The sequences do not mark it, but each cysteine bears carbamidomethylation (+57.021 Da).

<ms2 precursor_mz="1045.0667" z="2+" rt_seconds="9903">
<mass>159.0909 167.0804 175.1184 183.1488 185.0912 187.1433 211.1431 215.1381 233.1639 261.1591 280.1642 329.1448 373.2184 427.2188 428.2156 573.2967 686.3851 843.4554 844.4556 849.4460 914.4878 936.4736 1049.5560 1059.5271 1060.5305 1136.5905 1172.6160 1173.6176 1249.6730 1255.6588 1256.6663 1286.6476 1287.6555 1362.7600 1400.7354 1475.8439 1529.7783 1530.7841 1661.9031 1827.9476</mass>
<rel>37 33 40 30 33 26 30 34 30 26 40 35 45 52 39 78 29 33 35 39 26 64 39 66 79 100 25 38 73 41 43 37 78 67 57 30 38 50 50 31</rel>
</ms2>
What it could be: {"AADAVGEILLSLSYLPTAER": "almost certain, 99%"}
Mods: none
Theoretical neutral mass: 2088.1103 Da
Backbone bonds with an ion: 12 of 19
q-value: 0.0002
From protein: Synaptotagmin-12 (Syt12, Q920N7)
Precursor neutral mass: 2088.119 Da
Residues the ladder does not order: A1-A4, G6-E7, P16-E19
Fragment matches:
y1: 175.12
b4: 329.14
b5: 428.22
y5: 573.30
y6: 686.39
y7: 849.45
y8: 936.47
y9: 1049.56
y10: 1136.59
y11: 1249.67
y12: 1362.76
y13: 1475.84
y15: 1661.90

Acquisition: The sample comes from Mus musculus. Experimental condition: genotype: wild type. Proteins were subjected to digestion with trypsin. Fragmentation: HCD; instrument: Q Exactive Plus.